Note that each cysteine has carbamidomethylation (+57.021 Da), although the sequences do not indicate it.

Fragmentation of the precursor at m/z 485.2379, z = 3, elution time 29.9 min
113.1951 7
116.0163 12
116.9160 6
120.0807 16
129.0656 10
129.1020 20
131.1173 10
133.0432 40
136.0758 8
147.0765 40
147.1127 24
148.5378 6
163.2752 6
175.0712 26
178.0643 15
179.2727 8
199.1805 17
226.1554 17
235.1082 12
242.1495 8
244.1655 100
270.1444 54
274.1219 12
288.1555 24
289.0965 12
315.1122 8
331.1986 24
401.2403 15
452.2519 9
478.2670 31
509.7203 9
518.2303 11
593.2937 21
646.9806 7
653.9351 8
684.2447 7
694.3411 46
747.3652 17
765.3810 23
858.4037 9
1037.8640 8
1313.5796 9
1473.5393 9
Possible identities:
* SSLICQATDFSPK	near certain, 99%
PTMs: only the fixed ones; Calculated mass: 1452.6919 Da; Share of listed intensity explained: 75%; Bonds covered: 10 of 12; Measured neutral mass: 1452.692 Da; Order taken from the database: C5-Q6
Peaks accounted for:
120.0807: F immonium
129.1020: y(1)-H2O
133.0432: C(cam) immonium
147.0765: a(2)
147.1127: y(1)
175.0712: b(2)
226.1554: y(2)-H2O
235.1082: internal FS
244.1655: y(2)
270.1444: b(3)-H2O
274.1219: internal IC
288.1555: b(3)
289.0965: internal CQ
331.1986: y(3)
401.2403: b(4)
478.2670: y(4)
518.2303: y(9)-H2O^2+
593.2937: y(5)
694.3411: y(6)
747.3652: y(7)-H2O
765.3810: y(7)

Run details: Proteins were digested with trypsin. Note that the instrument was Q Exactive.